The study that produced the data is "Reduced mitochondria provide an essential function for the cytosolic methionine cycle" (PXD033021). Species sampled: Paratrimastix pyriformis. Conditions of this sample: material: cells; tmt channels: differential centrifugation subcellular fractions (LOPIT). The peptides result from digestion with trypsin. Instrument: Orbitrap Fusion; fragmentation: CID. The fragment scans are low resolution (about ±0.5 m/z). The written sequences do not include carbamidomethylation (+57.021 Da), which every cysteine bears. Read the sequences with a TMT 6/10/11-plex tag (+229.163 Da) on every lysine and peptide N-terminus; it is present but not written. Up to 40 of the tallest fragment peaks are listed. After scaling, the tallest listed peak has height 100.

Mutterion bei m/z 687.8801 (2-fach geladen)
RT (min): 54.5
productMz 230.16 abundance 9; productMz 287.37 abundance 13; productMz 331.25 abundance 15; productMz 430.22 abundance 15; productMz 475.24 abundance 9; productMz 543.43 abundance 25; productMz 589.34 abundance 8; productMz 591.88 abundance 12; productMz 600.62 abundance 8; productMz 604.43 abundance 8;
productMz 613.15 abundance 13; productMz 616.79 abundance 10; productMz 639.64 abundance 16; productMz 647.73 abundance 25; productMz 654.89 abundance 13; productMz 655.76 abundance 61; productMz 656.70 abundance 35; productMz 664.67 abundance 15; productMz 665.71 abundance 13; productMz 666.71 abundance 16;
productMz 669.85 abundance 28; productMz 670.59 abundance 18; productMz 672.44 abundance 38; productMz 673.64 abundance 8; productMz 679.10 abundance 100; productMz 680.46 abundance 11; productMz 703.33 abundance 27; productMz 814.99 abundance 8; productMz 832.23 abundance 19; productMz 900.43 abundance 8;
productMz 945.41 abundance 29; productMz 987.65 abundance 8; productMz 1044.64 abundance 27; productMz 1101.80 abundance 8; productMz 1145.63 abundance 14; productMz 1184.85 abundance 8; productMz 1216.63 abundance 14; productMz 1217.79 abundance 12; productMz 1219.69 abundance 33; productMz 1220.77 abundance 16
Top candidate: TVLENNSNVR - high, 99%
Modifications: only the fixed ones
Precursor mass error: -0.7 ppm
Backbone bonds with an ion: 8 of 9
Termini: one end was not made by the enzyme
Order not shown by the fragments: V9-R10
Fragment assignments:
b(1): 331.25
b(2): 430.22
y(4): 475.24
b(3): 543.43
y(5): 589.34
b(4): 672.44
b(4) iso1: 673.64
precursor-H2O^2+: 679.10
y(6): 703.33
y(7): 832.23
b(6): 900.43
y(8): 945.41
b(7): 987.65
y(9): 1044.64
b(8): 1101.80